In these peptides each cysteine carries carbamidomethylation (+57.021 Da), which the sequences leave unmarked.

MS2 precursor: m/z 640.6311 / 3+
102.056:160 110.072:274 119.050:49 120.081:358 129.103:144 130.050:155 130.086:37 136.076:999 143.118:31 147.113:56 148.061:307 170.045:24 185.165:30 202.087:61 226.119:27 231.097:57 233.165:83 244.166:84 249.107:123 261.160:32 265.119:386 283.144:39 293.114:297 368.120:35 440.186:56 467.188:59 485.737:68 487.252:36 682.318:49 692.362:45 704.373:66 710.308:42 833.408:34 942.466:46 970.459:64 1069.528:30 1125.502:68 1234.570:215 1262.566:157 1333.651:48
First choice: YEFLDKVDDHVFYTE
How sure: high
Modifications: none; Chemical formula: C90H122N18O29; Monoisotopic mass: 1918.8625 Da; Mass error: +4.7 ppm; Intensity explained: 78%; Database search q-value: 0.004; From protein: NAD-dependent epimerase/dehydratase family protein (gne, A0A0B7GSC4); Protein positions: 315-329; Neutral mass: 1918.871 Da
Ion assignments:
- 148.06: y1 +E
- 249.11: y2 +T
- 293.11: b2 +YE
- 440.19: b3 +F
- 1125.50: b9
- 1262.57: b10 +H
- 130.05: y1-H2O
- 231.10: y2-H2O
- 1234.57: y10-H2O
- 265.12: a2
- 233.17: int FL-CO
- 261.16: int FL
- 368.12: int DDH
- 467.19: int VDDH
- 102.06: imm E
- 110.07: imm H
- 120.08: imm F
- 136.08: imm Y

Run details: Protease: trypsin. Spectrometer: Q Exactive.